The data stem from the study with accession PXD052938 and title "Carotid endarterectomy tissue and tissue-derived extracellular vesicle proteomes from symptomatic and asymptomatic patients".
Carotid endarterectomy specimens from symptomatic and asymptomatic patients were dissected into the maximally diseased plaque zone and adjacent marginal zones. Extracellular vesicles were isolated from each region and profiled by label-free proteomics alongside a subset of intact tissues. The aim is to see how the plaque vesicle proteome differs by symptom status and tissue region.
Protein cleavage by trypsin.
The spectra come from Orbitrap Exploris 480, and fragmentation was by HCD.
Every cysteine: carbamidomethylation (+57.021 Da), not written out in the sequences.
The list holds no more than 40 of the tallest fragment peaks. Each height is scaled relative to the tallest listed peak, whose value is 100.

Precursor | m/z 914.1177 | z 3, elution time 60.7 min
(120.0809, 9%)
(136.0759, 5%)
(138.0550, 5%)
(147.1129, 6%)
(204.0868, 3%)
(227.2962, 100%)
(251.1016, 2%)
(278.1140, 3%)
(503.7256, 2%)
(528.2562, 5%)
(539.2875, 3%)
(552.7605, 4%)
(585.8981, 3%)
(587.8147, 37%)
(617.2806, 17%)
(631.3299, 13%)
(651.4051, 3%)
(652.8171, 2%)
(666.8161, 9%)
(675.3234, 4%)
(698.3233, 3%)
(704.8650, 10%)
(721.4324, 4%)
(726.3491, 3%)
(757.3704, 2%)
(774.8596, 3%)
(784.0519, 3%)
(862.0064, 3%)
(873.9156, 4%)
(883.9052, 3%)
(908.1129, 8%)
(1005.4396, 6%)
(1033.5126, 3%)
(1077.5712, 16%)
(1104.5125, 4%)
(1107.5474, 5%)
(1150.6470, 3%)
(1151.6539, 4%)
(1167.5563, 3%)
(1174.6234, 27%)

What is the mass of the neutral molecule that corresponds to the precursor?
Evaluating 3 × (m/z − 1.00728) gives 2739.331 Da.

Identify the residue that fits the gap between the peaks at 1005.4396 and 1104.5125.
Observed 99.0729, residue mass 99.0684, matched to valine (V).

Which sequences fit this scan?
YGGLHFSDQVEVFSPPGSDRASFIK
Confidence: high, 99%
Runners-up: nothing close

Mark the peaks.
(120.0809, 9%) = immonium F
(136.0759, 5%) = immonium Y
(138.0550, 5%) = unknown
(147.1129, 6%) = y1
(204.0868, 3%) = unknown
(227.2962, 100%) = unknown
(251.1016, 2%) = unknown
(278.1140, 3%) = b3
(503.7256, 2%) = unknown
(528.2562, 5%) = b5
(539.2875, 3%) = y10++
(552.7605, 4%) = b10++
(585.8981, 3%) = unknown
(587.8147, 37%) = y11++
(617.2806, 17%) = b11++
(631.3299, 13%) = y12++
(651.4051, 3%) = unknown
(652.8171, 2%) = unknown
(666.8161, 9%) = b12++
(675.3234, 4%) = b6
(698.3233, 3%) = unknown
(704.8650, 10%) = y13++
(721.4324, 4%) = y6
(726.3491, 3%) = unknown
(757.3704, 2%) = unknown
(774.8596, 3%) = b14-H2O++
(784.0519, 3%) = unknown
(862.0064, 3%) = unknown
(873.9156, 4%) = unknown
(883.9052, 3%) = unknown
(908.1129, 8%) = prec-H2O+++
(1005.4396, 6%) = b9
(1033.5126, 3%) = y19++
(1077.5712, 16%) = y10
(1104.5125, 4%) = b10
(1107.5474, 5%) = unknown
(1150.6470, 3%) = unknown
(1151.6539, 4%) = unknown
(1167.5563, 3%) = unknown
(1174.6234, 27%) = y11

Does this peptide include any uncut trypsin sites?
The count is 1, after R20.